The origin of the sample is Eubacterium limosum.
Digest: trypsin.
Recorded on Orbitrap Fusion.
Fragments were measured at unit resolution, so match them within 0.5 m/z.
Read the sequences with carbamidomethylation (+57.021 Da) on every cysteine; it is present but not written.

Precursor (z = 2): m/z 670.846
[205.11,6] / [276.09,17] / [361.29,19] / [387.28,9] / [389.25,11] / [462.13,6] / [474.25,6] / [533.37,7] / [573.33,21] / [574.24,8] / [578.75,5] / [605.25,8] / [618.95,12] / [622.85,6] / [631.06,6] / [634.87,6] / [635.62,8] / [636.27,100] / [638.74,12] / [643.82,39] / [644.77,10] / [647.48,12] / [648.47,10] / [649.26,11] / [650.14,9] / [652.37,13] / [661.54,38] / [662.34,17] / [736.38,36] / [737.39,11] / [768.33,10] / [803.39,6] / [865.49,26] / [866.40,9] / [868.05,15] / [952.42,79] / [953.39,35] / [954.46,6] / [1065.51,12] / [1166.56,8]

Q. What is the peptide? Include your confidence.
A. FGAISEYGEVIR
Confidence in the match: 0.99

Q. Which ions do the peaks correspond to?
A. 387.28 = y3; 573.33 = y5; 736.38 = y6; 865.49 = y7; 952.42 = y8; 1065.51 = y9; 533.37 = y9^2; 205.11 = b2; 276.09 = b3; 389.25 = b4; 605.25 = b6; 768.33 = b7; 1166.56 = b11; 361.29 = a4; 661.54 = prec-18^2; 574.24 = y5+i; 737.39 = y6+i; 866.40 = y7+i; 953.39 = y8+i

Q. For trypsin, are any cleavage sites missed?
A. No site was missed.

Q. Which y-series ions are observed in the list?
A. y3, y5, y6, y7, y8 and y9.

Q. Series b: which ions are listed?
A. b2, b3, b4, b6, b7 and b11.

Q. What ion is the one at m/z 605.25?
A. m/z 605.25 corresponds to b6, i.e. the first 6 residues (FGAISE), charge 1+.